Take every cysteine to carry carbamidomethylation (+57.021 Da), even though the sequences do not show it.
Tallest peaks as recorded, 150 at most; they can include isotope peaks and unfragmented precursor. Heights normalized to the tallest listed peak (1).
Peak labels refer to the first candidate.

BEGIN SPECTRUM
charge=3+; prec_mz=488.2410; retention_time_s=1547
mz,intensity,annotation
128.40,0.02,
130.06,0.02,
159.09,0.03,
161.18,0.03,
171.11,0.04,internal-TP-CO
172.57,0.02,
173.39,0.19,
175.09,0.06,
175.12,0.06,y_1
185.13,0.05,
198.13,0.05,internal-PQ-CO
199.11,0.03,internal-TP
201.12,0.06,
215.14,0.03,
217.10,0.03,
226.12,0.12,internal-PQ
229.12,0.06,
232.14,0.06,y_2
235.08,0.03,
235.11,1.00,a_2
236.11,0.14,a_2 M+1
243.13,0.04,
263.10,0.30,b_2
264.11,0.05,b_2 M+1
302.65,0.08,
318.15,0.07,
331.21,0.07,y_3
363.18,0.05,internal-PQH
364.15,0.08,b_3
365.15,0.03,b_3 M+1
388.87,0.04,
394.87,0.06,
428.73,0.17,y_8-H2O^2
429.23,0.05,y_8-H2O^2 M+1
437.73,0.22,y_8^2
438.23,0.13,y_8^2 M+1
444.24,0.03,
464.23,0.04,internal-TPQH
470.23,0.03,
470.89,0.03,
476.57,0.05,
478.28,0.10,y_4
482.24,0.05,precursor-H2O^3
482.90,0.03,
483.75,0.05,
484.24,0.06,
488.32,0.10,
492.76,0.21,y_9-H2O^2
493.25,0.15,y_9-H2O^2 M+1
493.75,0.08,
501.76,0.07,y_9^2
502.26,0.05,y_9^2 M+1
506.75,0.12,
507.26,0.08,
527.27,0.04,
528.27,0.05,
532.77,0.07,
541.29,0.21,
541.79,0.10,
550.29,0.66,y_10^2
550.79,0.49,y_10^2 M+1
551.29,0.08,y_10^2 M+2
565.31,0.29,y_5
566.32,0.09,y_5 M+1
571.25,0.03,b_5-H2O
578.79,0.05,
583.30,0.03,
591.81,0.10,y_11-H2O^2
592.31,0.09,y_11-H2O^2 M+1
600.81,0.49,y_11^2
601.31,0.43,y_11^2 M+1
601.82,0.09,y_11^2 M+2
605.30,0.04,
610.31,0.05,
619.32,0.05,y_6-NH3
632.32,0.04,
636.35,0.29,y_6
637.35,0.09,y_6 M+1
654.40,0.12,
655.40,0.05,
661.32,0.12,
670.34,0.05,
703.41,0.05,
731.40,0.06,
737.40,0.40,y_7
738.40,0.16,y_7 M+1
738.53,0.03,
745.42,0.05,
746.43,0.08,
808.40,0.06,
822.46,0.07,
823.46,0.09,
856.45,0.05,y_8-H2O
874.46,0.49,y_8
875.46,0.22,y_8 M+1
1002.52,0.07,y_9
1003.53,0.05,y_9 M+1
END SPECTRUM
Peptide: DFTPQHTASFVGR
Match confidence: 99%
Runners-up: -
PTMs: none; Formula: C65H95N19O20; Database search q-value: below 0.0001; From protein: Cytochrome c oxidase subunit 2 (ctaC1, A0A0D8FYN9); Observed mass: 1461.701 Da; Residues the ladder does not order: D1-F2

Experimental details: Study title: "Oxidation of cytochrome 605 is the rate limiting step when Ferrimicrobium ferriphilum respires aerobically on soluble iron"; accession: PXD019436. This one is from Ferrimicrobium acidiphilum DSM 19497. The sample: run type: fraction series; strain: DSM 19497; material: cells; fraction: basic reverse phase fraction 09. Protease used: trypsin. For these measurements the instrument was Orbitrap Fusion and fragmentation was done by HCD.